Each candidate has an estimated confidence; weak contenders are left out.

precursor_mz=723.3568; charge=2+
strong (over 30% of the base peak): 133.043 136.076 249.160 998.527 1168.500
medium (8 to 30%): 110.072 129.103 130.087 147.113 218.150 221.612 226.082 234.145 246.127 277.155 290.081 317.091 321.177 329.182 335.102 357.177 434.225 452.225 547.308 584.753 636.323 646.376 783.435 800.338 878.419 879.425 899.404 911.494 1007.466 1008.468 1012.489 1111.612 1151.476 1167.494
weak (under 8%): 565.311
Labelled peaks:
| m/z | ion |
|---|---|
| 147.113 | y1 +K |
| 218.150 | y2 +A |
| 434.225 | y4 +SE |
| 547.308 | y5 +I |
| 646.376 | y6 +V |
| 783.435 | y7 +H |
| 911.494 | y8 +Q |
| 998.527 | y9 +S |
| 1111.612 | y10 +I |
| 636.323 | y11²⁺ +C[+57.0215] |
| 335.102 | b3 +SSC[+57.0215] |
| 800.338 | b7 |
| 899.404 | b8 +V |
| 1012.489 | b9 +I |
| 129.103 | y1-H2O |
| 130.087 | y1-NH3 |
| 329.182 | y3-H2O |
| 317.091 | b3-H2O |
| 452.225 | int SQHV |
| 110.072 | H immonium |
| 133.043 | C(cam) immonium |
Leading candidate: SSC[+57.0215]ISQHVISEAK (confidence 99%)
PTMs: carbamidomethylation on C3; Error: +0.7 ppm; Explained intensity: 46%; Protein's organism: Homo sapiens; Observed mass: 1444.699 Da
Further peaks fit a co-eluting peptide: YIC[+57.0215]ENQDSISSK, charge 2, m/z 722.32; its peaks: y2 234.145, b2 277.155, y3 321.177, y8 878.419, y9 1007.466, y10 1167.494

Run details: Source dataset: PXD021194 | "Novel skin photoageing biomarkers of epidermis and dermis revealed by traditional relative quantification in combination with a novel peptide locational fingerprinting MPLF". The material is from Homo sapiens. Enzyme: trypsin. Note that the instrument was Q Exactive.